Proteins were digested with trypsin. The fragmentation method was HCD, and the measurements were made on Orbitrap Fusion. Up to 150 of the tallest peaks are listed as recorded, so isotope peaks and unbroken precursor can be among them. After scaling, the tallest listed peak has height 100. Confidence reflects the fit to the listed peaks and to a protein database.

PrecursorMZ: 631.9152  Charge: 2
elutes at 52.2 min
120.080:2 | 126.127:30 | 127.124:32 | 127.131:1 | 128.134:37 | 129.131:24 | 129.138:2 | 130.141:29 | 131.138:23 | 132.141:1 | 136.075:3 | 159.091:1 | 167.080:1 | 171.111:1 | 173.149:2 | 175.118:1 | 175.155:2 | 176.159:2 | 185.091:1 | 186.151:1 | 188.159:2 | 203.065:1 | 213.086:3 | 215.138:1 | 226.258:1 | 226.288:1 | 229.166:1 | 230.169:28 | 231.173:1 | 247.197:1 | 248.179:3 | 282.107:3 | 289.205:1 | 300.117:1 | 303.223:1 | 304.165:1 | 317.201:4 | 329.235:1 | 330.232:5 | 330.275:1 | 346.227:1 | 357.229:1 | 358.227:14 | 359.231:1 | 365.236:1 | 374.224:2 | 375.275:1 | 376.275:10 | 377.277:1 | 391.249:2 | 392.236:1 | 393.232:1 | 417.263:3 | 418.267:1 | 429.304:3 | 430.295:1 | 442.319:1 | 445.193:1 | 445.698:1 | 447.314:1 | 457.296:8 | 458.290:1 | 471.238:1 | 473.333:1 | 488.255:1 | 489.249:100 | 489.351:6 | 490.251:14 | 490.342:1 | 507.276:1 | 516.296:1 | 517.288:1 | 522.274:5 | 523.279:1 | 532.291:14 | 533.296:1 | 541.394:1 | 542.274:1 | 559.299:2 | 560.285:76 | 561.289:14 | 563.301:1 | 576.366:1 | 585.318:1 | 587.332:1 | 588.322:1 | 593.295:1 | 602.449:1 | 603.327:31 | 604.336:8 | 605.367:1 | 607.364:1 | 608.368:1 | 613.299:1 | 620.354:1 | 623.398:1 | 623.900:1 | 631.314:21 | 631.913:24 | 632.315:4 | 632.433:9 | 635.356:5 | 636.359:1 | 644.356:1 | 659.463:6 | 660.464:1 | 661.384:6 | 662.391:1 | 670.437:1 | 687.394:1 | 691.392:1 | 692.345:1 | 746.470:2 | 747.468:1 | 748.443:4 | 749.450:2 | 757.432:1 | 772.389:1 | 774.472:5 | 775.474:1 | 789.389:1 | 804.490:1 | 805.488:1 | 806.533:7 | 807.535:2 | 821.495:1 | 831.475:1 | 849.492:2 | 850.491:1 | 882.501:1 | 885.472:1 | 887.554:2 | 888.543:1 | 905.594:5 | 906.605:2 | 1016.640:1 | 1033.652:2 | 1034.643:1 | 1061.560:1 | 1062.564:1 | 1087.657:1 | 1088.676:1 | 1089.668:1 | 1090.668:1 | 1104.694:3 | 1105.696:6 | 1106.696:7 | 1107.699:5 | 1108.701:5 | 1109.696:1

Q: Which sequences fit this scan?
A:
1. (tmt)-QVFGILK(tmt) - 99%

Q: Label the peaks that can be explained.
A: 376.28 y1, 602.45 y3, 659.46 y4, 330.23 y4²⁺, 806.53 y5, 905.59 y6, 358.23 b1, 457.30 b2, 661.38 b4, 774.47 b5, 887.55 b6, 587.33 b3-NH3, 644.36 b4-NH3, 429.30 a2, 576.37 a3, 746.47 a5, 623.40 parent-NH3²⁺, 631.91 parent²⁺, 120.08 imm(F), 230.17 tag ion, 126.13 reporter, 127.12 reporter, 127.13 reporter, 128.13 reporter, 129.13 reporter, 129.14 reporter, 130.14 reporter, 131.14 reporter, 132.14 reporter iso1, 231.17 tag ion iso1, 359.23 b1 iso1, 377.28 y1 iso1, 623.90 parent-NH3²⁺ iso1, 660.46 y4 iso1, 662.39 b4 iso1, 747.47 a5 iso1, 775.47 b5 iso1, 807.54 y5 iso1, 906.61 y6 iso1

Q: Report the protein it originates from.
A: Inositol 1,4,5-trisphosphate-gated calcium channel ITPR2 (ITPR2, Q14571), residues 517 to 523; it is shared, with other genes numbering 1.

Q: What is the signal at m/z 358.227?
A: At m/z 358.227 the ion is b1, which denotes the first residue (Q), charge 1+.